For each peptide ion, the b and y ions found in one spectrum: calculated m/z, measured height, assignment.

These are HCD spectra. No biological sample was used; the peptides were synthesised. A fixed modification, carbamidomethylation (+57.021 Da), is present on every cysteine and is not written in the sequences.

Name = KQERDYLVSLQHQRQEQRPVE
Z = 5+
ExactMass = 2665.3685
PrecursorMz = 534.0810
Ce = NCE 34
mz	Relative	label
148.060	31	y1
329.169	3	b5++
344.182	5	y3
410.701	5	b6++
436.225	16	y10+++
454.245	2	b11+++
467.243	16	b7++
500.283	3	y4
516.606	3	y12+++
516.777	11	b8++
521.275	12	y8++
545.617	6	y13+++
560.293	17	b9++
578.640	4	y14+++
585.305	45	y9++
616.334	4	y15+++
616.835	3	b10++
628.341	11	y5
653.834	100	y10++
717.863	38	y11++
757.384	5	y6
774.406	16	y12++
817.922	45	y13++
867.456	12	y14++
933.479	5	b7
$$$$

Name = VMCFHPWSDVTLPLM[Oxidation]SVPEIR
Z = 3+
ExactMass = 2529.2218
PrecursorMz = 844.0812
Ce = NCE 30
mz	Relative	label
175.119	9	y1
231.116	2	b2
288.203	22	y2
480.763	3	y8++
514.298	61	y4
529.289	100	y9++
580.736	11	b9++
585.831	13	y10++
613.367	10	y5
675.274	19	b5
680.794	9	b11++
700.399	38	y6
785.863	4	b13++
847.434	33	y7
960.518	11	y8
1045.438	3	b8
1057.571	83	y9
1160.465	15	b9
1170.655	3	y10
1259.534	15	b10
1271.703	2	y11
1360.581	19	b11
1473.665	24	b12
$$$$

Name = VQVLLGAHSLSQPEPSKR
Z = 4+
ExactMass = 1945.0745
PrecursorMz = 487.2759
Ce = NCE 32
mz	Relative	label
175.119	9	y1
228.134	37	b2
244.153	9	y4++
303.214	1	y2
327.203	7	b3
357.201	16	y6++
390.246	3	y3
440.287	2	b4
465.244	3	y13+++
487.299	100	y4
502.939	4	y14+++
540.634	3	y15+++
564.804	2	y10++
573.656	2	y16+++
616.341	5	y5
617.351	2	b12++
633.333	6	y11++
668.852	2	y12++
697.363	13	y13++
713.394	42	y6
753.905	18	y14++
810.447	8	y15++
841.453	2	y7
928.485	5	y8
1041.569	2	y9
1128.601	3	y10
$$$$

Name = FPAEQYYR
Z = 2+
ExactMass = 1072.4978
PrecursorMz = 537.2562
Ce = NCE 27
mz	Relative	label
175.119	2	y1
245.128	9	b2
316.166	3	b3
338.182	2	y2
445.208	2	b4
463.722	100	y7++
501.246	4	y3
629.304	9	y4
758.347	13	y5
829.384	34	y6
926.437	11	y7
$$$$

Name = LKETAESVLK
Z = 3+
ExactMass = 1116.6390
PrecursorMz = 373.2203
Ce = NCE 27
mz	Relative	label
147.113	54	y1
180.136	2	y3++
223.652	5	y4++
236.642	3	b4++
242.186	21	b2
260.197	86	y2
272.160	6	b5++
336.682	6	b6++
359.265	20	y3
371.229	6	b3
446.297	100	y4
472.277	17	b4
502.785	29	y9++
543.314	25	b5
575.340	53	y5
646.377	9	y6
672.356	7	b6
747.425	6	y7
759.388	4	b7
858.457	7	b8
876.467	6	y8
$$$$

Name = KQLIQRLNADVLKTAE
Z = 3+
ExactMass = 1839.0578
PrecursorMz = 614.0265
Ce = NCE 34
mz	Relative	label
148.060	68	y1
219.098	52	y2
257.161	20	b2
320.145	20	y3
370.245	20	b3
448.240	44	y4
497.811	8	b8++
533.330	8	b9++
561.324	20	y5
590.844	100	b10++
640.378	68	b11++
660.393	12	y6
679.375	16	y12++
696.920	36	b12++
735.917	20	y13++
760.967	12	b13++
775.420	4	y7
792.459	40	y14++
856.489	28	y15++
1180.680	16	b10
1279.748	8	b11
1392.832	12	b12
$$$$